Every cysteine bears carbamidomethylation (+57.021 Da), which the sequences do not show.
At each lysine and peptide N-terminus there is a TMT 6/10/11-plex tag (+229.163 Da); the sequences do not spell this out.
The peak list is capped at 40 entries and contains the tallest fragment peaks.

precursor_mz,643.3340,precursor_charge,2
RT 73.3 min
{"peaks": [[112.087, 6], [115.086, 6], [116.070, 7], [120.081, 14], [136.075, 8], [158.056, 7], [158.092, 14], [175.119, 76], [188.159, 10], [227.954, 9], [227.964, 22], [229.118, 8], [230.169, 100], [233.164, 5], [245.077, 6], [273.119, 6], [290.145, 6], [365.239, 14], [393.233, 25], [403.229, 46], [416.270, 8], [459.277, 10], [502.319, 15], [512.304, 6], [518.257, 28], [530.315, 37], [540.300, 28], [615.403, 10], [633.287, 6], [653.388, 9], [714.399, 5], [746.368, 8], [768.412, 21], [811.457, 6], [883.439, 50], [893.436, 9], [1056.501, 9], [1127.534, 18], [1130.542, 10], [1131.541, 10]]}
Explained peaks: imm(R-NH3) = 112.087, imm(F) = 120.081, imm(Y) = 136.075, y1-NH3 = 158.092, y1 = 175.119, int(LD) = 229.118, cleaved tag = 230.169, y2-NH3 = 273.119, y2 = 290.145, a1 = 365.239, b1 = 393.233, y3 = 403.229, a2 = 512.304, y4 = 518.257, b2 = 540.300, y5 = 633.287, b3 = 653.388, y6 = 746.368, b4 = 768.412, b5 = 883.439, y7 = 893.436
Shortlist:
  YFLDDLDR (confident)
PTMs: only the fixed ones
Calculated monoisotopic mass: 1284.6553 Da
Error: -1.4 ppm
Explained intensity: 70%
Bond coverage: 7 of 7
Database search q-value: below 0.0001
Protein's organism: Drosophila melanogaster

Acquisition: Organism(s): Drosophila melanogaster. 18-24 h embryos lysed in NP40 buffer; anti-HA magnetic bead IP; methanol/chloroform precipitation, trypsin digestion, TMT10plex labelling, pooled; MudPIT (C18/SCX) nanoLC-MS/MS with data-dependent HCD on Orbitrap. Recorded for this sample: material: embryos; time: 18-24 h after egg laying; extract: anti-HA immunoprecipitation; mixed conditions: BRWD3-HA IP and Oregon-R control IP, 3 replicates each. enzyme=trypsin. The mass spectrometer used was Orbitrap Fusion, with HCD as the fragmentation method.